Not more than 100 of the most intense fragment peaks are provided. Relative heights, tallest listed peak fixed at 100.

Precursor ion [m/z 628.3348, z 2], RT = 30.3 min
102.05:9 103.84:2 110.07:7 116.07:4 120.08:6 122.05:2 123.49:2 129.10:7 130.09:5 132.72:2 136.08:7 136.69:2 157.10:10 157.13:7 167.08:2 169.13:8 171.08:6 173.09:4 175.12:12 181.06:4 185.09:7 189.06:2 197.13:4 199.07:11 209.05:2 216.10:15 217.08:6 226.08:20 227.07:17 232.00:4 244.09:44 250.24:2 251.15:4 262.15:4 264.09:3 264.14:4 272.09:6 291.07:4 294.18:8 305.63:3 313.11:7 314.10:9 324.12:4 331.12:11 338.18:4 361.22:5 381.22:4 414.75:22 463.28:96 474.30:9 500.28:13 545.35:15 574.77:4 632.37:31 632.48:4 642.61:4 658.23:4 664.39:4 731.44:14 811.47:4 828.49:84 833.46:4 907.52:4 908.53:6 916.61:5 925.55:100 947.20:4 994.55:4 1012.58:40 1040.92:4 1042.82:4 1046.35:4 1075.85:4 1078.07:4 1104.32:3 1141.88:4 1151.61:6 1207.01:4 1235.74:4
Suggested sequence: NESPPVSALVSR (99%)
Precursor mass error: -1.4 ppm | Bond coverage: 10 of 11 | Order not shown by the fragments: N1-E2
Interpreted peaks: [(925.55, "y9"), (463.28, "y9(2+)"), (828.49, "y8"), (244.09, "b2"), (1012.58, "y10"), (632.37, "y6"), (414.75, "y8(2+)"), (226.08, "b2-H2O"), (227.07, "b2-NH3"), (545.35, "y5"), (216.10, "a2"), (731.44, "y7"), (175.12, "y1"), (199.07, "internal-ES-H2O"), (331.12, "b3"), (157.10, "internal-SP-CO"), (474.30, "y4"), (102.05, "E immonium"), (314.10, "b3-NH3"), (169.13, "internal-PV-CO"), (294.18, "internal-PPV"), (185.09, "internal-SP"), (313.11, "b3-H2O"), (908.53, "y9-NH3"), (217.08, "internal-ES"), (361.22, "y3"), (811.47, "y8-NH3"), (381.22, "internal-SPPV"), (197.13, "internal-PV"), (262.15, "y2"), (167.08, "internal-SP-H2O")]

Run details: Recorded for this sample: run type: standard. The experiment used HCD for fragmentation. Material: synthetic peptides.